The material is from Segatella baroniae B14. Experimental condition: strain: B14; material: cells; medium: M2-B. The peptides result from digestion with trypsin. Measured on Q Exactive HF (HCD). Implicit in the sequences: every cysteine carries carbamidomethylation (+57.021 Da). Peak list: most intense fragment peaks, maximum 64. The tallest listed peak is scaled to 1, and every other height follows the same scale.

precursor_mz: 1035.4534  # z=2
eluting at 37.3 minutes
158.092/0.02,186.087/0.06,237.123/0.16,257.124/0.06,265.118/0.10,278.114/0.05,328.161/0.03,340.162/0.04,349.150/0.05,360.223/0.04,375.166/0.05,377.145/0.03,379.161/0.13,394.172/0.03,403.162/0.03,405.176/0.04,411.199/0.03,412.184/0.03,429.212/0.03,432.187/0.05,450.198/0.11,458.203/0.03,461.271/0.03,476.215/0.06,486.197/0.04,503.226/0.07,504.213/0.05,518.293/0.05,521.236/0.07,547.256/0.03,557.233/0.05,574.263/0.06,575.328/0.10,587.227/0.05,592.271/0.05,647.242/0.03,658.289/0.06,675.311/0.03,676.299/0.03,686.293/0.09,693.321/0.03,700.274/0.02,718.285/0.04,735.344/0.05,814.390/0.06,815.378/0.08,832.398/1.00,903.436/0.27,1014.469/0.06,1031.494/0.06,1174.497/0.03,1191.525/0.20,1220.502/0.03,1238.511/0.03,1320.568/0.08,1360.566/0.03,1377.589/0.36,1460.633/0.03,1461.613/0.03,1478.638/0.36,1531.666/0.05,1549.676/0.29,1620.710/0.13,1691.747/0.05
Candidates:
1. TYNAAATGECQAPCGGTNVK [99%]
Theoretical neutral mass: 2068.8942 Da; Mass error: -1.0 ppm; Share of listed intensity explained: 84%; Bond coverage: 15 of 19; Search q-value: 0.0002; From protein: Putative lipoprotein (PBR_0364, D8DY15); Precursor neutral mass: 2068.892 Da; Residues the ladder does not order: T1-Y2, C14-G15, N18-K20
Fragment matches:
internal-NA-CO	158.092
internal-NA	186.087
a2	237.123
internal-NAA	257.124
b2	265.118
internal-YN	278.114
internal-NAAA	328.161
internal-YNA	349.150
y3	360.223
b3	379.161
b4-H2O	432.187
b4	450.198
y4	461.271
b5-H2O	503.226
b5-NH3	504.213
y5	518.293
b5	521.236
b6-H2O	574.263
internal-PCGGTN	587.227
b6	592.271
b7-H2O	675.311
b7-NH3	676.299
b7	693.321
y7	735.344
y8-H2O	814.390
y8-NH3	815.378
y8	832.398
y9	903.436
y10-NH3	1014.469
y10	1031.494
y11-NH3	1174.497
y11	1191.525
b12-H2O	1220.502
b12	1238.511
y12	1320.568
y13-NH3	1360.566
y13	1377.589
y14-H2O	1460.633
y14-NH3	1461.613
y14	1478.638
y15-H2O	1531.666
y15	1549.676
y16	1620.710
y17	1691.747